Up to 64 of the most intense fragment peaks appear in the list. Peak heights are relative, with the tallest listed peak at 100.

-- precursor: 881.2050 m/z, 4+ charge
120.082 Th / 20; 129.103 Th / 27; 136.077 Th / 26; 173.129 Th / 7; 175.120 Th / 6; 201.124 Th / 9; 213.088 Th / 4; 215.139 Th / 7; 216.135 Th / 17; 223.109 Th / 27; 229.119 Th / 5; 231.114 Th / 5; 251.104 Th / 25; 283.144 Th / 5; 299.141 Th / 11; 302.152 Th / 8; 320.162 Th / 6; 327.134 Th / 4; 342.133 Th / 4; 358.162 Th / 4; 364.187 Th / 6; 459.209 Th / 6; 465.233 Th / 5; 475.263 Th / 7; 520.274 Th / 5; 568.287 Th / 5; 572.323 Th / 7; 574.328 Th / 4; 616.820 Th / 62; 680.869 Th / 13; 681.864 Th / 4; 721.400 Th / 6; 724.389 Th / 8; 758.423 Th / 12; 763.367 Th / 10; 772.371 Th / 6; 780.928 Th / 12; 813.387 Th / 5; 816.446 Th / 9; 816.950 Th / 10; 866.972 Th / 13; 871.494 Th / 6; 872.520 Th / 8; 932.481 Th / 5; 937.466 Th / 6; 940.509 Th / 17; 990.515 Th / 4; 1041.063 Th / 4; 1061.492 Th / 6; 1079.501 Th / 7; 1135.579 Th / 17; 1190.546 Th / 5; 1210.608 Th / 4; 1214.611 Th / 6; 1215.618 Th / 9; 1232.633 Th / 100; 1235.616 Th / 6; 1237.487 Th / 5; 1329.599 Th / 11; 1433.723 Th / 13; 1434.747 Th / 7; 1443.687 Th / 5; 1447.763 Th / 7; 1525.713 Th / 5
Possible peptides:
#1 SYITGYQASKDDITVFTALSKPPTSEFVNVSR (99%)
Monoisotopic mass: 3520.7726 Da
Precursor error: +5.2 ppm
Backbone bonds with an ion: 19 of 31
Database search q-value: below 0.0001
Precursor neutral mass: 3520.791 Da
Residues the ladder does not order: S1-Y2, G5-Q7, A8-D12, I13-T14, P23-T24, S25-E26, N29-S31
Peak annotations:
y1: 175.120
y4: 475.263
y5: 574.328
y6: 721.400
y8: 937.466
y10: 1135.579
y10^2: 568.287
y11: 1232.633
y11^2: 616.820
y12^2: 680.869
y13: 1447.763
y13^2: 724.389
y14^2: 780.928
y15^2: 816.446
y16^2: 866.972
y17^2: 940.509
b2: 251.104
b3: 364.187
b4: 465.233
b7: 813.387
b12: 1329.599
b14^2: 772.371
y11-H2O: 1214.611
y11-NH3: 1215.618
b14-H2O: 1525.713
b14-H2O^2: 763.367
a2: 223.109
TV-CO internal: 173.129
TV internal: 201.124
IT internal: 215.139
SK internal: 216.135
DI internal: 229.119
FTA-H2O internal: 302.152
FTA internal: 320.162
immonium F: 120.082
immonium Y: 136.077
y15^2 M+1: 816.950

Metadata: The sample derives from Arabidopsis thaliana. Experimental condition: strain: Col-0; genotype: wild type; material: seedlings (cotyledons); treatment: none (no lincomycin); time: 6 days after sowing; extract: soluble protein fraction. Proteolysis: trypsin. Spectra from Q Exactive.